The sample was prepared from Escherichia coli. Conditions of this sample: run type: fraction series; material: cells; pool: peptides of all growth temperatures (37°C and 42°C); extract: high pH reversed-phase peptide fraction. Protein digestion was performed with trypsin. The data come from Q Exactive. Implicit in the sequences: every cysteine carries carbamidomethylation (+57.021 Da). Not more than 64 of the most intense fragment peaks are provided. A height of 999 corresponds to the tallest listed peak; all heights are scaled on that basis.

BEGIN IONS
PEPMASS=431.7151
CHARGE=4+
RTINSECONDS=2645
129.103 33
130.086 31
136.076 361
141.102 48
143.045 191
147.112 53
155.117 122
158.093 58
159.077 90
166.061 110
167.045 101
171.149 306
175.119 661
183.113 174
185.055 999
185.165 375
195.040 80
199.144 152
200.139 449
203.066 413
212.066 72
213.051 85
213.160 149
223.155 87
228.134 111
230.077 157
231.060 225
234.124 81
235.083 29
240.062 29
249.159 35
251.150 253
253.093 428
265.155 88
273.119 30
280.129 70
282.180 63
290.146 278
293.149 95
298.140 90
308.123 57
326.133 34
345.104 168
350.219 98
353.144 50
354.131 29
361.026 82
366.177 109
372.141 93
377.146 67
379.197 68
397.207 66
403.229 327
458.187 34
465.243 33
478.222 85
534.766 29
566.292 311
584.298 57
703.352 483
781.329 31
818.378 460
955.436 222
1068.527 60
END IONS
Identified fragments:
* 175.119 = y(1)+ +R
* 290.146 = y(2)+ +D
* 403.229 = y(3)+ +L
* 566.292 = y(4)+ +Y
* 703.352 = y(5)+ +H
* 818.378 = y(6)+ +D
* 955.436 = y(7)+ +H
* 478.222 = y(7)++
* 1068.527 = y(8)+ +L
* 534.766 = y(8)++
* 584.298 = y(9)++ +V
* 231.060 = b(2)+ +DD
* 345.104 = b(3)+ +N
* 458.187 = b(4)+ +L
* 158.093 = y(1)-NH3+
* 273.119 = y(2)-NH3+
* 213.051 = b(2)-H2O+
* 203.066 = a(2)+
* 171.149 = int(VV-CO)
* 185.165 = int(LV-CO)
* 199.144 = int(VV)
* 200.139 = int(NL-CO)
* 213.160 = int(LV)
* 223.155 = int(LH-CO)
* 228.134 = int(NL)
* 230.077 = int(DN)
* 251.150 = int(LH)
* 253.093 = int(HD)
* 350.219 = int(VLH)
* 366.177 = int(LHD)
* 465.243 = int(VLHD)
* 136.076 = imm. Y
Putative peptide: DDNLVVLHDHYLDR
How sure: 99%
Mass error: -0.7 ppm
Share of listed intensity explained: 68%
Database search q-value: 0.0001
Source protein: Glycerophosphodiester phosphodiesterase, periplasmic (glpQ, P09394)
Measured neutral mass: 1722.831 Da
Order not shown by the fragments: none